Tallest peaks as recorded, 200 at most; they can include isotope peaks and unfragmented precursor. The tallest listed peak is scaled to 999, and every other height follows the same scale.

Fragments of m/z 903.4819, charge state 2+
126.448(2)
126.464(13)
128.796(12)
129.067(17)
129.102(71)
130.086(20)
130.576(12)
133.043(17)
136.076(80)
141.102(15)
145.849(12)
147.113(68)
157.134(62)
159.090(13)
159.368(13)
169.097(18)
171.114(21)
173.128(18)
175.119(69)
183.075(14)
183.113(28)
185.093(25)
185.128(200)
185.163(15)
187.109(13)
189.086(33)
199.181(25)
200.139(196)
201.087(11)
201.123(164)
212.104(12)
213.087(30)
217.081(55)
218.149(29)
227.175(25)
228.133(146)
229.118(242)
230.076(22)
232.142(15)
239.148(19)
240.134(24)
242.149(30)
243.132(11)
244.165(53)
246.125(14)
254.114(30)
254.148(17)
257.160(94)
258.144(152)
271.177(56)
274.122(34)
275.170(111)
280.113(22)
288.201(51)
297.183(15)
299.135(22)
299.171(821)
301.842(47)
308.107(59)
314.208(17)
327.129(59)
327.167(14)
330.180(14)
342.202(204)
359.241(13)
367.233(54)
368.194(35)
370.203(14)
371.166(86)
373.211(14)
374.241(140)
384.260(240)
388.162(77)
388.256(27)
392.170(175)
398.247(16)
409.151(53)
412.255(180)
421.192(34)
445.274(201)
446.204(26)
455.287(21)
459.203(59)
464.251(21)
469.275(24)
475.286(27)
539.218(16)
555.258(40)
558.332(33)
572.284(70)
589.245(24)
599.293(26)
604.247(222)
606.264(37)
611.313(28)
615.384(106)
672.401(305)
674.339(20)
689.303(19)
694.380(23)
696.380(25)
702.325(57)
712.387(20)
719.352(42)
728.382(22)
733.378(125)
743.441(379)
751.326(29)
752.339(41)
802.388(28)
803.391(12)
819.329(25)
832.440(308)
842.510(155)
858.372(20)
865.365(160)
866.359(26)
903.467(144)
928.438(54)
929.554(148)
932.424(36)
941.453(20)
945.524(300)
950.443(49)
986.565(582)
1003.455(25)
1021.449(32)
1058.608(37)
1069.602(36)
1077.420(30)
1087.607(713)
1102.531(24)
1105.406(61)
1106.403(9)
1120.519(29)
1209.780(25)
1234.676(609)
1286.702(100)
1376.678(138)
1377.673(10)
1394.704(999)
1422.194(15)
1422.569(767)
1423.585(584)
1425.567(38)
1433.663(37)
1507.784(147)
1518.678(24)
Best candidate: IANIC[Carbamidomethyl]FTGSVAGGLAVQK (99%)
Chemical formula: C79H132N22O24S
Calculated monoisotopic mass: 1804.9506 Da
Intensity explained: 57%
Cleavages seen: 15 of 17
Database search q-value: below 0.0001
From protein: aldehyde dehydrogenase (NAD(+)) (SMACR_03754, A0A8S8ZIJ7)
Location: 204-221
Observed mass: 1804.949 Da
Order taken from the database: I1-A2, G13-L14
Peak labels:
129.07: int. AG
129.10: y1-H2O+
130.09: y1-NH3+
133.04: imm C(cam)
147.11: y1+
157.13: a2+
169.10: int. SV-H2O
171.11: int. VA
185.13: b2+
187.11: int. SV
200.14: int. NI-CO
228.13: int. NI
242.15: int. GLA
246.13: int. IC[Carbamidomethyl]-CO
257.16: y2-H2O+
258.14: y2-NH3+
271.18: a3+
274.12: int. IC[Carbamidomethyl]
275.17: y2+
280.11: int. C[Carbamidomethyl]F-CO
299.17: b3+
308.11: int. C[Carbamidomethyl]F
374.24: y3+
384.26: a4+
388.16: int. NIC[Carbamidomethyl]
409.15: int. C[Carbamidomethyl]FT
412.26: b4+
421.19: int. IC[Carbamidomethyl]F
445.27: y4+
459.20: int. ANIC[Carbamidomethyl]
555.26: b5-NH3+
572.28: b5+
615.38: y6+
672.40: y7+
702.33: b6-NH3+
719.35: b6+
743.44: y8+
802.39: b7-H2O+
803.39: b7-H2O+ iso1
842.51: y9+
929.55: y10+
986.57: y11+
1069.60: y12-H2O+
1087.61: y12+
1234.68: y13+
1376.68: y14-H2O+
1377.67: y14-H2O+ iso1
1394.70: y14+
1507.78: y15+

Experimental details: Origin (species): Sordaria macrospora. Conditions of this sample: strain: R19027 (wild type); genotype: wild type; genome: PRJNA391581; material: mycelium; time: 7 days; medium: BMM liquid medium; method: trypsin digestion, pH 8. The proteins were cleaved with trypsin.